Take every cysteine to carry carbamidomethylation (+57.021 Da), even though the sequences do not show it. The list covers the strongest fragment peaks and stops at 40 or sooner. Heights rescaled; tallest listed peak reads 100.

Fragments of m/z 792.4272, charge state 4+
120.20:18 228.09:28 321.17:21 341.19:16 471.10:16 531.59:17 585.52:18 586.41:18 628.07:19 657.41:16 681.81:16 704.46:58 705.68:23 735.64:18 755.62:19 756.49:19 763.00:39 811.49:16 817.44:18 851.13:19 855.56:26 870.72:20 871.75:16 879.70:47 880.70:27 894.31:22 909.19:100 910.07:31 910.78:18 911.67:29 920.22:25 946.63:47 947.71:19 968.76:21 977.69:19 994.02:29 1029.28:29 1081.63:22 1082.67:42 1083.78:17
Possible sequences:
  KLGVNLDDLLISQPDTGEQALEITDTLVR [very likely, 90%]
Theoretical neutral mass: 3165.6769 Da; Precursor error: +0.9 ppm; Intensity explained: 30%; Backbone bonds with an ion: 8 of 28; From protein: Protein RecA (recA, A0A1S1P431); Location: 122-150; Organism: Methylorubrum extorquens; Order not shown by the fragments: K1-D8, I11-Q13, P14-D15, T16-L21, T24-R29
Fragment assignments: y5-H2O at 585.52, y6 at 704.46, b15²⁺ at 811.49, y7 at 817.44, b8 at 855.56, y16-H2O²⁺ at 870.72, y16²⁺ at 879.70, y8 at 946.63, y8 13C at 947.71, b9 at 968.76, b10 at 1081.63

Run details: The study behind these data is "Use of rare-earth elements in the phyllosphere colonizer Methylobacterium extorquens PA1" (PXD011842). The sample was sourced from Methylorubrum extorquens PA1. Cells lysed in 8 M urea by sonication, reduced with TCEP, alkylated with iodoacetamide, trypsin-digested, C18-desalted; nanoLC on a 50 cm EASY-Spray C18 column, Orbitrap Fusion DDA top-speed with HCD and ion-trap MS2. Recorded for this sample: strain: PA1; material: bacterial cells. The digestion used trypsin. For these measurements the instrument was Orbitrap Fusion and fragmentation was done by HCD. Expect fragment mass errors of up to 0.5 m/z.